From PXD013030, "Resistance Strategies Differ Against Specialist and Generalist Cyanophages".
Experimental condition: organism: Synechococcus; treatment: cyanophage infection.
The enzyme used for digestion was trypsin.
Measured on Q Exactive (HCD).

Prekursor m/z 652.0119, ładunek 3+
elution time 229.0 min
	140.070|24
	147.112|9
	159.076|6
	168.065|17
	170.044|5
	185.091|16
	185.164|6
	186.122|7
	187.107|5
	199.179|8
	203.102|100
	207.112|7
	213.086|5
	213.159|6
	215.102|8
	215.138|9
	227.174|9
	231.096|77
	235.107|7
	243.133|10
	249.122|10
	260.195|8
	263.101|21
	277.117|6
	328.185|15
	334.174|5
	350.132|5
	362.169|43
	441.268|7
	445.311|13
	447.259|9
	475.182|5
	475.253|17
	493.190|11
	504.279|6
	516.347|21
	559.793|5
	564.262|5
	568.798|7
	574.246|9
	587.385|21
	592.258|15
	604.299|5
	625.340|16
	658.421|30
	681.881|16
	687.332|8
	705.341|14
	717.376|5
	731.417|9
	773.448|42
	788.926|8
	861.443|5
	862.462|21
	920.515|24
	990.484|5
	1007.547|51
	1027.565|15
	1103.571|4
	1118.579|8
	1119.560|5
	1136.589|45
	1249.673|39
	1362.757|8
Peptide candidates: {"TEFDVILESFDAAAK(cam)IK": 0.85, "something unlisted": 0.15}
Modifications: carbamidomethylation on K15 | Calculated monoisotopic mass: 1953.0095 Da | Matched intensity: 87% | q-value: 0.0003 | Neutral mass: 1953.014 Da | Order taken from the database: T1-E2
Peak identities: 147.112 y1+, 260.195 y2+, 445.311 y3+, 516.347 y4+, 587.385 y5+, 658.421 y6+, 773.448 y7+, 920.515 y8+, 1007.547 y9+, 504.279 y9++, 1136.589 y10+, 568.798 y10++, 1249.673 y11+, 625.340 y11++, 1362.757 y12+, 681.881 y12++, 731.417 y13++, 788.926 y14++, 862.462 y15++, 231.096 b2+, 493.190 b4+, 592.258 b5+, 705.341 b6+, 1118.579 y10-H2O+, 1119.560 y10-NH3+, 559.793 y10-H2O++, 213.086 b2-H2O+, 475.182 b4-H2O+, 574.246 b5-H2O+, 687.332 b6-H2O+, 203.102 a2+, 564.262 a5+, 185.164 internal-VI-CO, 187.107 internal-DV-CO, 199.179 internal-IL-CO, 207.112 internal-SF-CO, 213.159 internal-VI, 215.102 internal-DV, 215.138 internal-LE-CO, 227.174 internal-IL, 235.107 internal-SF, 243.133 internal-LE, 249.122 internal-EF-CO, 263.101 internal-FD, 277.117 internal-EF, 328.185 internal-DVI, 350.132 internal-SFD, 362.169 internal-FDV, 441.268 internal-DVIL, 475.253 internal-FDVI